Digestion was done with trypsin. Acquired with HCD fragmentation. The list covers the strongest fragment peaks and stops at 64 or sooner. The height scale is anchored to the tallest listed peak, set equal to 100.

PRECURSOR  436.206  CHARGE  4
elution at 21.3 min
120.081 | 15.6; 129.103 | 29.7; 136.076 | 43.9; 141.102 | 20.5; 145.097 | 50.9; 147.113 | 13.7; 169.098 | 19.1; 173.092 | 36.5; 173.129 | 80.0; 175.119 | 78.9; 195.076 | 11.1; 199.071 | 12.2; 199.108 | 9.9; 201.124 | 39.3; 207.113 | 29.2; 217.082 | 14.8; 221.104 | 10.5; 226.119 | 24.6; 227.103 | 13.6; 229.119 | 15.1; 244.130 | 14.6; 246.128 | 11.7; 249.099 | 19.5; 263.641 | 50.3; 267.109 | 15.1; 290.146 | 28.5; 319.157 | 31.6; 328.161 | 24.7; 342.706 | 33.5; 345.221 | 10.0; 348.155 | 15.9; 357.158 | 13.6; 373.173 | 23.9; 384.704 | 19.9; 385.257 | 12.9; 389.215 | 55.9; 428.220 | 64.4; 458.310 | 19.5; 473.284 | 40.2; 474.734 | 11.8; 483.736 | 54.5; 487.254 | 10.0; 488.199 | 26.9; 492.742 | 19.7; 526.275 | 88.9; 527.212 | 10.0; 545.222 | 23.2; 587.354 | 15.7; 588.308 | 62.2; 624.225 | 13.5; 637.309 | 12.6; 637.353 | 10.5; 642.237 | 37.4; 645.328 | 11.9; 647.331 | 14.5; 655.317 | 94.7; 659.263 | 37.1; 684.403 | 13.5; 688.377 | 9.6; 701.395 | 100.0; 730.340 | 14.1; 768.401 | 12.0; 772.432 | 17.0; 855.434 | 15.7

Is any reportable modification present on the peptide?
No reportable modification.

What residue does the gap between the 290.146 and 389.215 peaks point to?
The distance between the peaks is 99.069, which fits the residue mass of valine (V), 99.068.

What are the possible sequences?
1. KDEDGNVESIEHVDR, probability 99%

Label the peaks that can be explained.
| m/z | ion |
|---|---|
| 173.13 | internal SI-CO |
| 175.12 | y1 |
| 199.07 | internal ES-H2O |
| 201.12 | internal SI |
| 217.08 | internal ES |
| 226.12 | b2-H2O |
| 227.10 | b2-NH3 |
| 229.12 | internal VE |
| 244.13 | b2 |
| 249.10 | internal EH-H2O |
| 263.64 | y4 2+ |
| 267.11 | internal EH |
| 290.15 | y2 |
| 319.16 | y5-H2O 2+ |
| 328.16 | y5 2+ |
| 373.17 | b3 |
| 384.70 | y6 2+ |
| 389.22 | y3 |
| 428.22 | y7 2+ |
| 483.74 | y8-H2O 2+ |
| 488.20 | b4 |
| 492.74 | y8 2+ |
| 526.28 | y4 |
| 527.21 | b5-H2O |
| 545.22 | b5 |
| 637.31 | y5-H2O |
| 642.24 | b6-NH3 |
| 655.32 | y5 |
| 659.26 | b6 |
| 768.40 | y6 |
| 855.43 | y7 |